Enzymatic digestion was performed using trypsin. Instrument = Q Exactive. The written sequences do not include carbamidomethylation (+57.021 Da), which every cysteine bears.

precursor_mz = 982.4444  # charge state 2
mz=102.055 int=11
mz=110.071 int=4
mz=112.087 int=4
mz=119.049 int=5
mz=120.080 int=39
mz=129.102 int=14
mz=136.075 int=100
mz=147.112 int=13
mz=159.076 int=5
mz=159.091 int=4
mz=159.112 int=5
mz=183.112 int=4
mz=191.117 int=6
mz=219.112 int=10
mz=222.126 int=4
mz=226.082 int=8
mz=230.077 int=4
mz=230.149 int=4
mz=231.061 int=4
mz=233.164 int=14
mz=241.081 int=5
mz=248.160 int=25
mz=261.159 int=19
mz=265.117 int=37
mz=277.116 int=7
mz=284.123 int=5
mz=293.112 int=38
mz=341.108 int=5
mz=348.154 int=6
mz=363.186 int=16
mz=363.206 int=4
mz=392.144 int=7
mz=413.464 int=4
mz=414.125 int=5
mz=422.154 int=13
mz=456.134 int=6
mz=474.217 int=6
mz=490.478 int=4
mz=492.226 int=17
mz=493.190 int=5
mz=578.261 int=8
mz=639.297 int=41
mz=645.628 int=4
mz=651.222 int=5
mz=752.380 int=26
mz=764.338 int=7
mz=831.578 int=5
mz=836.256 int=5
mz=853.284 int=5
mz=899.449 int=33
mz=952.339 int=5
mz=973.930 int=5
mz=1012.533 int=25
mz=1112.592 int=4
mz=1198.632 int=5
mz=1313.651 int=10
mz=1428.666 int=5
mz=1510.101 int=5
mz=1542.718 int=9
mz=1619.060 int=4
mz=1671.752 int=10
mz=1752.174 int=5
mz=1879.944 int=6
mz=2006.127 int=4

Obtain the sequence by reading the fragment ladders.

The neutral mass is 1962.874 Da for the 2+ precursor at m/z 982.4444.

y series, read from the C-terminus, beginning at water plus a proton (19.018):
y1 147.112: +128.094 = K
y2 248.160: +101.048 = T
y3 363.186: +115.026 = D
y4 492.226: +129.040 = E
y5 639.297: +147.071 = F
y6 752.380: +113.083 = L/I
y7 899.449: +147.069 = F
y8 1012.533: +113.084 = L/I
y(n) 1198.632: +186.099 = a gap (could be W, or S + V, in either order)
y(n) 1313.651: +115.019 = D
y(n) 1428.666: +115.015 = D
y(n) 1542.718: +114.052 = N
y(n) 1671.752: +129.034 = E
Remaining mass between the last y ion and MH+: 292.13 = a gap of unknown composition

Take a proton (1.007) as the start and read the b series from the N-terminus:
b2 293.112: +292.105 = a gap (could be E + Y, in either order)
b3 422.154: +129.042 = E
b5 651.222: +229.068 = a gap (could be D + N, in either order)
b7 853.284: +202.062 = a gap (could be A + M, or D + S, in either order)
b8 952.339: +99.055 = V

b 853.284 plus y 1198.632 differs from the neutral mass plus two protons by 87.03 = S

Sequence with mass gaps: <gap 292.105>ENDDSVLFLFEDTK. Read L as L or I.

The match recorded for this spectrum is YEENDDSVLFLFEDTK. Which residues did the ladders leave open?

292.105 Da is YE, whose residues add up to 292.106.
Whole peptide: calculated 1962.873 Da, measured 1962.874.

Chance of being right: 0.99
Peaks accounted for: imm E (102.06) | imm F (120.08) | y1-H2O (129.10) | imm Y (136.08) | y1 (147.11) | internal ND (230.08) | y2-H2O (230.15) | internal DD (231.06) | internal LF-CO (233.16) | y2 (248.16) | internal LF (261.16) | a2 (265.12) | internal FE (277.12) | b2 (293.11) | y3 (363.19) | internal FED (392.14) | b3 (422.15) | y4-H2O (474.22) | y4 (492.23) | internal FEDT (493.19) | y5 (639.30) | b5 (651.22) | y6 (752.38) | b7-NH3 (836.26) | b7 (853.28) | y7 (899.45) | b8 (952.34) | p-NH3 2+ (973.93) | y8 (1012.53) | y10 (1198.63) | y11 (1313.65) | y12 (1428.67) | y13 (1542.72) | y14 (1671.75)